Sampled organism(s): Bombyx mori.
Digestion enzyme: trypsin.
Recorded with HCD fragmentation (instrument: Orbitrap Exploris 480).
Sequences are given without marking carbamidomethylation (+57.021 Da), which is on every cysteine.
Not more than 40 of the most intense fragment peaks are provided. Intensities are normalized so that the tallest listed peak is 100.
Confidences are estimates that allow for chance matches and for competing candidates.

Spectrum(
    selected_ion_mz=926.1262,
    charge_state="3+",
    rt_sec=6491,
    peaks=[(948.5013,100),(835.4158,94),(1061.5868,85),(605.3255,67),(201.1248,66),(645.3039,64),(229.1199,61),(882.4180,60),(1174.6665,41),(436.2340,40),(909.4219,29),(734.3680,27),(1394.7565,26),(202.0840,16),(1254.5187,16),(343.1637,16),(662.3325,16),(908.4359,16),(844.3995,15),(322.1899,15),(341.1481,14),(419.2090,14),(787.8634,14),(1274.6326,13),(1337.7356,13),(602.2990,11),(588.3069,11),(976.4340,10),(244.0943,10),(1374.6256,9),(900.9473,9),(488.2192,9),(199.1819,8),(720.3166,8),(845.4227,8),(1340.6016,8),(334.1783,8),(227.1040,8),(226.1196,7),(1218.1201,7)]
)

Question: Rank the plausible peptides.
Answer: VENSSSDKEYDKGYLLLTEPWFR
Confidence: confident
Runners-up: none found

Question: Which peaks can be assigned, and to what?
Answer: 201.12 [a2]; 202.08 [int(NS)]; 227.10 [int(EP)]; 229.12 [b2]; 244.09 [int(EN)]; 322.19 [y2]; 334.18 [int(GYL)]; 343.16 [b3]; 605.33 [y4]; 720.32 [b13++]; 734.37 [y5]; 835.42 [y6]; 948.50 [y7]; 976.43 [b9]; 1061.59 [y8]; 1174.67 [y9]; 1254.52 [b11]; 1274.63 [y21++]; 1337.74 [y10]; 1394.76 [y11]